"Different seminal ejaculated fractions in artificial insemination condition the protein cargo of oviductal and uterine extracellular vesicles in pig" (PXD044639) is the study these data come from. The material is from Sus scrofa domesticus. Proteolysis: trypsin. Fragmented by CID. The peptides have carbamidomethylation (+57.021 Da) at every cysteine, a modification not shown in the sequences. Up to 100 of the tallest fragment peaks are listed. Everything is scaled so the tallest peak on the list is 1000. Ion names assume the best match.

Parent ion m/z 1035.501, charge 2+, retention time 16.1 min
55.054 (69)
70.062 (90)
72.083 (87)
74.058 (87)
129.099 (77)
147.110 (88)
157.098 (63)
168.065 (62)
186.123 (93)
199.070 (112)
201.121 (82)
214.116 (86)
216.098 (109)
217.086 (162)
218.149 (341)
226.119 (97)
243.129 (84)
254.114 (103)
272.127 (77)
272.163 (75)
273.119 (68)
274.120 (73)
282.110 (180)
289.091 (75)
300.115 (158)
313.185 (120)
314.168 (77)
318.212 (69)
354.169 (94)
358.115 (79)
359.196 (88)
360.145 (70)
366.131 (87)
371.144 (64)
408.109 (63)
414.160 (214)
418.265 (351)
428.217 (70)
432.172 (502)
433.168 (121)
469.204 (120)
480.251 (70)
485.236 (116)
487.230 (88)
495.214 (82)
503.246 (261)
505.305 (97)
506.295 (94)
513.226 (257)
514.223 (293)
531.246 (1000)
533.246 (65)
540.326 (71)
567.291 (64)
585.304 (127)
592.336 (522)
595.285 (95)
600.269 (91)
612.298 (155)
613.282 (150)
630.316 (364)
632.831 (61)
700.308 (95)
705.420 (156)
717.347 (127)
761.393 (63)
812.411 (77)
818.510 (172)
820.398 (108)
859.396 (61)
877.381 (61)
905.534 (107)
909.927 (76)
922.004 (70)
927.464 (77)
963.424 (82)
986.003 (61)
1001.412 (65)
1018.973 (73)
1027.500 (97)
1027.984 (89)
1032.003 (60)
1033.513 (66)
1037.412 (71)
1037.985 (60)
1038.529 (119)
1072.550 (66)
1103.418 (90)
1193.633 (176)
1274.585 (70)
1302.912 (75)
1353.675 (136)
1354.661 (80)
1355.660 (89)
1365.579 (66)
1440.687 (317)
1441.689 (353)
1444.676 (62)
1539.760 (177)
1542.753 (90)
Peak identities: 72.083 [immonium V], 147.110 [y1], 199.070 [b2-H2O], 201.121 [y2-NH3], 216.098 [int TN], 217.086 [b2], 218.149 [y2], 272.163 [int TVA], 300.115 [b3-H2O], 359.196 [int STVA], 414.160 [b4-H2O], 418.265 [y4], 432.172 [b4], 505.305 [y5], 513.226 [b5-H2O], 514.223 [b5-NH3], 531.246 [b5], 592.336 [y6], 612.298 [b6-H2O], 613.282 [b6-NH3], 630.316 [b6], 700.308 [b7-NH3], 705.420 [y7], 717.347 [b7], 761.393 [y14-H2O++], 818.510 [y8], 877.381 [b8], 905.534 [y9], 927.464 [y17++], 1037.412 [b9], 1193.633 [y11], 1353.675 [y12], 1365.579 [b12], 1440.687 [y13], 1441.689 [y13 13C], 1539.760 [y14]
ID: DTTNVVSCCQSLLSSTVAK, probability 99%
Modified residues: only the fixed ones | Monoisotopic mass: 2068.9769 Da | Matched intensity: 57% | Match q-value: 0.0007